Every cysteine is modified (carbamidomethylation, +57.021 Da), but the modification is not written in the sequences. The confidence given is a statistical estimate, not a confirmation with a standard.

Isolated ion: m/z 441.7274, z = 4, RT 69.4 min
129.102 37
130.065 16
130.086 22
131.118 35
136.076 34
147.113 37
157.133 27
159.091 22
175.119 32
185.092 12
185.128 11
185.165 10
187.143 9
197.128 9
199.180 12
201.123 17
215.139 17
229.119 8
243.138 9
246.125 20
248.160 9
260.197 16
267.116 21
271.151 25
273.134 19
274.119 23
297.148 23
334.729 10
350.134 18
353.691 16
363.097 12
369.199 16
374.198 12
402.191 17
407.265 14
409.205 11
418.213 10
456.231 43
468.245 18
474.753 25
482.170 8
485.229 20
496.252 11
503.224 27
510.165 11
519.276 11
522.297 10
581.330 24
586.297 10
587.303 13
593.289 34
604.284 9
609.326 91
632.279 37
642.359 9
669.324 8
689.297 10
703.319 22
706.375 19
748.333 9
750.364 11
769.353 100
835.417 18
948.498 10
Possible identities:
#1 RNMTEALLELHGHSR: probable
Modifications: none; Error: -5.2 ppm; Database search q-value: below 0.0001; Protein: Coronin-2B (Coro2b, Q8BH44); Position in protein: 124-138; Species: Mus musculus; Neutral mass: 1762.880 Da
Assigned peaks: 456.231 y(4); 632.279 b(5); 593.289 y(5); 175.119 y(1); 271.151 b(2); 474.753 y(8)²⁺; 297.148 y(5)²⁺; 703.319 b(6); 485.229 b(4)-H2O; 706.375 y(6); 835.417 y(7); 402.191 b(3); 353.691 y(6)²⁺; 374.198 a(3); 409.205 y(7)-H2O²⁺; 948.498 y(8); 418.213 y(7)²⁺; 604.284 a(5)

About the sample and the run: Source species: Mus musculus. Experimental condition: genotype: wild type. Digest: trypsin. The mass spectrometer used was Q Exactive Plus, with HCD as the fragmentation method.